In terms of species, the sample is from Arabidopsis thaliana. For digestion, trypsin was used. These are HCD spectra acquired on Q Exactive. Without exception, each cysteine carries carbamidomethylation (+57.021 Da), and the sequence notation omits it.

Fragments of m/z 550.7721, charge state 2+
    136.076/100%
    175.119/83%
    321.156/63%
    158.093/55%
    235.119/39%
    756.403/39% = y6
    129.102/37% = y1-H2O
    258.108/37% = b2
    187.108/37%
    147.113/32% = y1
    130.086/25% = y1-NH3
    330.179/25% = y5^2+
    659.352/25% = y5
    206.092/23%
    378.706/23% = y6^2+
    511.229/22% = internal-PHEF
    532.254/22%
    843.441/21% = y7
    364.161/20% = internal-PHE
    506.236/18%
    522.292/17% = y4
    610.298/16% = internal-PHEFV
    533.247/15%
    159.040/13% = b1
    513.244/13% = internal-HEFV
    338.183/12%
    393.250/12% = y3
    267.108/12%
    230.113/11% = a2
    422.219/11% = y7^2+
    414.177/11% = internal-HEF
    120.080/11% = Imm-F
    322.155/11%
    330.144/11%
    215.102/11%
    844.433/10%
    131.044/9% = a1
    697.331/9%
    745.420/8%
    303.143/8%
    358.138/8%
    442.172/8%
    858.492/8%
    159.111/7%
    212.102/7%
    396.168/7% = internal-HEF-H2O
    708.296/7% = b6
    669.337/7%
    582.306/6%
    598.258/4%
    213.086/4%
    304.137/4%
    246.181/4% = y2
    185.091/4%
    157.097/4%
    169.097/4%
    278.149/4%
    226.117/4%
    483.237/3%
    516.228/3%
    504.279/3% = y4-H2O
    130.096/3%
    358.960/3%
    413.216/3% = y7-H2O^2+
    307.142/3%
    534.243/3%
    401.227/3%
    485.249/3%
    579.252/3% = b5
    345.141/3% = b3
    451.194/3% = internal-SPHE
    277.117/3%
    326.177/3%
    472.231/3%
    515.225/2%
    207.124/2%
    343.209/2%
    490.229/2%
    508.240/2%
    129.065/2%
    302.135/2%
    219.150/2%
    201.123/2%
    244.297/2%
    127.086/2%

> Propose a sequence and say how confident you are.
(carb)-DVSPHEFVK (prob. 85%)